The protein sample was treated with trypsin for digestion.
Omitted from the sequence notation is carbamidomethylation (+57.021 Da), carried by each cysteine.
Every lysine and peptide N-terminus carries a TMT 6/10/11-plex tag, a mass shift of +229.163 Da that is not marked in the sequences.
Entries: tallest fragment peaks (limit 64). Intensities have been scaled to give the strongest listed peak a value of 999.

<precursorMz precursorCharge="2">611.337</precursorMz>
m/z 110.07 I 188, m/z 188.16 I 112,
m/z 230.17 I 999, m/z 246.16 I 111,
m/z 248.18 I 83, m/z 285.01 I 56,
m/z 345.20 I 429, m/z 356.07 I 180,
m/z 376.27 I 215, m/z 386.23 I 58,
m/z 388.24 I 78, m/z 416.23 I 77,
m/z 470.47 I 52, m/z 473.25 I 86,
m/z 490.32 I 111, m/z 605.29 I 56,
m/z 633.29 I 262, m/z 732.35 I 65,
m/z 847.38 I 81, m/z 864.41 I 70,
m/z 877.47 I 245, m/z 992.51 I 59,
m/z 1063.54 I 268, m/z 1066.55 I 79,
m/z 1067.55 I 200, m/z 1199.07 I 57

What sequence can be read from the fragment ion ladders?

The precursor at m/z 611.337 with charge 2+ has a neutral mass of 1220.659 Da.

y series | from C-terminus | start H2O + H+ (19.018):
y1 376.27: +357.25 = K(+229.16)
y2 490.32: +114.05 = N
y ion 877.47: +387.15 = a gap (residues unknown)
Going from the last y ion to the whole peptide (MH+): 344.20 = D with the terminal +229.16

Starting from a proton (1.007), the b series reads from the N-terminus:
b1 345.20: +344.19 = D with the terminal +229.16
b2 416.23: +71.03 = A
b3 473.25: +57.02 = G
b4 633.29: +160.04 = C(+57.02)
b5 732.35: +99.06 = V
Going from the last b ion to the whole peptide (MH+ minus water): 471.31 = a gap consistent with K(+229.16) + N

Result: DAGCVNK, 1220.659 Da (calculated).

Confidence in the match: very strong
Fragment assignments:
376.27 y1
490.32 y2
877.47 y6
345.20 b1
416.23 b2
473.25 b3
633.29 b4
732.35 b5
388.24 a2
605.29 a4
230.17 intact tag